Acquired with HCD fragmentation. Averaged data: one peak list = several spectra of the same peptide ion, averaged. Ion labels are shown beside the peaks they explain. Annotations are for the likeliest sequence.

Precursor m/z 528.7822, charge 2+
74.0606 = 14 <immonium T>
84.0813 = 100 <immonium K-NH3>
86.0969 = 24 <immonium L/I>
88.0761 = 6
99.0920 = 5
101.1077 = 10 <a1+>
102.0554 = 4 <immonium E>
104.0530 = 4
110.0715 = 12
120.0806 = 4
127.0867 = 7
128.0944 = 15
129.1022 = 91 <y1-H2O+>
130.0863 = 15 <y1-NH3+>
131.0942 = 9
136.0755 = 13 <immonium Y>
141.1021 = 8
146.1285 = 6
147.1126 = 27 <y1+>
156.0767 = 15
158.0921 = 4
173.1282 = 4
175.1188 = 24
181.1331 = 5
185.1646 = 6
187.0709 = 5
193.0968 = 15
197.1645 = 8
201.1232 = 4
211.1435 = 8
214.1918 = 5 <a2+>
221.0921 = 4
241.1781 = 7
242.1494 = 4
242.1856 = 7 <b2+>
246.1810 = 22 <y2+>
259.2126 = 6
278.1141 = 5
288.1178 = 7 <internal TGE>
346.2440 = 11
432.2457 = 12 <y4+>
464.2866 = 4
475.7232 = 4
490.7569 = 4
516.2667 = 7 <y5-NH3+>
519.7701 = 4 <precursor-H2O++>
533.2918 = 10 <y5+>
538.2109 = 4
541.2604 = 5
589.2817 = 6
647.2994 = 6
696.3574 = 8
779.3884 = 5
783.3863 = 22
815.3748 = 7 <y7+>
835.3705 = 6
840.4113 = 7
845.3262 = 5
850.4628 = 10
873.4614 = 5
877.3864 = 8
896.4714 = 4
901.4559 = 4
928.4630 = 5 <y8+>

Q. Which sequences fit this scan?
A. {"KLSY(diox)TGEVK": "confident"}